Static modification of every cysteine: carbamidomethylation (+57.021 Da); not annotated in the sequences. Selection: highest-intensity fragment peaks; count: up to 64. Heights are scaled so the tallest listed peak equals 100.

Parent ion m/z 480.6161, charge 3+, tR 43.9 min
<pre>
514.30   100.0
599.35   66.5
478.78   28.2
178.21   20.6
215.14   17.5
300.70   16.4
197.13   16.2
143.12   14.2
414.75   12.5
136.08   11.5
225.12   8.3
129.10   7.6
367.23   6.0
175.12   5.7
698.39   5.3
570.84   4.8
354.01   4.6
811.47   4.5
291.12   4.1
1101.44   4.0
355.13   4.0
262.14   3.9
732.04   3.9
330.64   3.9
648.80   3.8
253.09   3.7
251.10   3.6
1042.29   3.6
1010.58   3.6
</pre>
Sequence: ELGLAQLDRVGLR [99%]
Mods: none | Monoisotopic mass: 1438.8256 Da | Bond coverage: 7 of 12 | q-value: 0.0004
What each peak is: y1 175.12, a2 215.14, b2-H2O 225.12, y5(2+) 300.70, y7(2+) 414.75, y8(2+) 478.78, y9(2+) 514.30, y10(2+) 570.84, y11(2+) 599.35, y6-NH3 698.39, y7-NH3 811.47

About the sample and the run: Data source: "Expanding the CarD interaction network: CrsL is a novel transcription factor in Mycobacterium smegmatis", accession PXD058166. Organism of origin: Mycolicibacterium smegmatis. Conditions of this sample: material: cells; genotype: ApeB-FLAG; treatment: anhydrotetracycline induction; dose: 10 ng/mL anhydrotetracycline; time: stationary phase (24 h); medium: Middlebrook 7H9 with 0.2% glycerol and 0.05% Tween 80; extract: anti-FLAG immunoprecipitation eluate. Protein digestion was performed with trypsin. Which instrument and fragmentation? Orbitrap Fusion Lumos and HCD.